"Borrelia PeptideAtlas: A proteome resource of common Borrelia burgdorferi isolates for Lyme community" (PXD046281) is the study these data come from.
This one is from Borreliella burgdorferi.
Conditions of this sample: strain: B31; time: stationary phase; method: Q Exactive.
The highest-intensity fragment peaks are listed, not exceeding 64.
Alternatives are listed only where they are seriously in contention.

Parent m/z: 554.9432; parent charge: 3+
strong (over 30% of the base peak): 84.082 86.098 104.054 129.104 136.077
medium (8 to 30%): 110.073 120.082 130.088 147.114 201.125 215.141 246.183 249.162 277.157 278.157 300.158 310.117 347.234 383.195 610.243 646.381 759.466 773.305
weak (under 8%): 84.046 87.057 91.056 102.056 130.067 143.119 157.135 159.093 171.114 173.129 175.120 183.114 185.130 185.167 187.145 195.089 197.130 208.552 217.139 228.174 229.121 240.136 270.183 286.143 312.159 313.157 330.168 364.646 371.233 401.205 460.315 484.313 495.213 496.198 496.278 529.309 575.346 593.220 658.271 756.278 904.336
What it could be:
  N(deam)GHWNYMLADLTVK (98%)
PTMs: deamidation on N1
Formula: C75H111N19O22S
Calculated mass: 1661.7872 Da
Share of listed intensity explained: 78%
Bond coverage: 11 of 13
Identified fragments:
  84.08 immonium K-NH3
  86.10 immonium L/I
  87.06 immonium N
  104.05 immonium M
  110.07 immonium H
  129.10 y1-H2O
  130.09 y1-NH3
  136.08 immonium Y
  147.11 y1
  157.14 internal LA-CO
  159.09 immonium W
  173.13 internal TV-CO
  183.11 internal TV-H2O
  185.13 internal LA
  187.15 internal LT-CO
  195.09 internal GH
  197.13 internal LT-H2O
  201.13 internal TV
  215.14 internal LT
  228.17 y2-H2O
  229.12 internal DL
  246.18 y2
  300.16 internal LAD
  310.12 b3
  312.16 internal DLT-H2O
  313.16 internal DLT-H2O M+1
  330.17 internal DLT
  347.23 y3
  371.23 y7-H2O^2
  401.21 internal ADLT
  460.32 y4
  495.21 internal GHWN
  496.20 b4
  575.35 y5
  593.22 b5-NH3
  610.24 b5
  646.38 y6
  756.28 b6-NH3
  759.47 y7
  773.31 b6
  904.34 b7